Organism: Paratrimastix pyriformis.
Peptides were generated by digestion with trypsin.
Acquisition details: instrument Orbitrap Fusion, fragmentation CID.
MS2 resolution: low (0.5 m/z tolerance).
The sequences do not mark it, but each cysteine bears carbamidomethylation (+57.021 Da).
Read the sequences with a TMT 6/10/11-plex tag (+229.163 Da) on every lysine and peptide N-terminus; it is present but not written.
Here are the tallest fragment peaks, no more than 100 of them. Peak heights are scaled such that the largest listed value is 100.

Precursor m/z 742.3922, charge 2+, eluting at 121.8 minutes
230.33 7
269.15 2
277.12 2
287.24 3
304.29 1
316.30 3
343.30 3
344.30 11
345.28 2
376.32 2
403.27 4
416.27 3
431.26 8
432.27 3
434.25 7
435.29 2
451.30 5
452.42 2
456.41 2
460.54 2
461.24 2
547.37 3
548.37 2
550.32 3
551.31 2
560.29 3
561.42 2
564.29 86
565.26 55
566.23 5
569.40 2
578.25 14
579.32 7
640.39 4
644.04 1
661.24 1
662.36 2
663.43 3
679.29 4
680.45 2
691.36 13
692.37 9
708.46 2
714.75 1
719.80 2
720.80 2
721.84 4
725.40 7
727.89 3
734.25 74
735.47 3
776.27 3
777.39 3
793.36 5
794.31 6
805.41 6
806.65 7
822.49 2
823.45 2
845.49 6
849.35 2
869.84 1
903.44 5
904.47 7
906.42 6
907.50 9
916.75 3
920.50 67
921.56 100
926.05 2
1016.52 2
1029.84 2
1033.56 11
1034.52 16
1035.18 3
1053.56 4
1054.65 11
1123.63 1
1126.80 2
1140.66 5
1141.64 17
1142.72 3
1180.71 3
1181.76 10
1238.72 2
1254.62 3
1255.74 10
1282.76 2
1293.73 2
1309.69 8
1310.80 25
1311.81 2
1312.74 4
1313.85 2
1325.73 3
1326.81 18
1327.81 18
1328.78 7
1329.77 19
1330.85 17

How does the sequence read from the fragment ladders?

The neutral mass of the precursor (m/z 742.3922, 2+) is 1482.770 Da.

y series, read from the C-terminus, beginning at water plus a proton (19.018):
y? 451.30: +432.28 = a gap, not read here
y? 564.29: +112.99 = L/I
y? 679.29: +115.00 = D
y? 793.36: +114.07 = N
y? 906.42: +113.06 = L/I
y? 1053.56: +147.14 = F
y? 1140.66: +87.10 = S
The gap from the last y ion to the whole peptide (MH+) is 343.12, which corresponds to N with the terminal +229.16

For the b series, read from the N-terminus and start from a proton (1.007):
b1 344.30: +343.29 = N with the terminal +229.16
b2 431.26: +86.96 = S
b3 578.25: +146.99 = F
b4 691.36: +113.11 = L/I
b5 805.41: +114.05 = N
b6 920.50: +115.09 = D
b7 1033.56: +113.06 = L/I
b8 1180.71: +147.15 = F
b9 1309.69: +128.98 = E
Subtracting water and the last b ion from MH+: 156.08 = R

It matches NSFINDIFER, which is 1482.767 Da by calculation. The masses do not tell L from I, so that choice is not read from the ladders.

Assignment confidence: 0.99
Peaks accounted for: 287.24 [y2-NH3]; 316.30 [a1]; 344.30 [b1]; 403.27 [a2]; 431.26 [b2]; 432.27 [b2 isotope]; 434.25 [y3-NH3]; 435.29 [y3-NH3 isotope]; 451.30 [y3]; 547.37 [y4-NH3]; 550.32 [a3]; 560.29 [b3-H2O]; 564.29 [y4]; 578.25 [b3]; 662.36 [y5-NH3]; 663.43 [a4]; 679.29 [y5]; 691.36 [b4]; 734.25 [parent-NH3++]; 793.36 [y6]; 805.41 [b5]; 903.44 [b6-NH3]; 906.42 [y7]; 920.50 [b6]; 1033.56 [b7]; 1053.56 [y8]; 1140.66 [y9]; 1180.71 [b8]; 1309.69 [b9]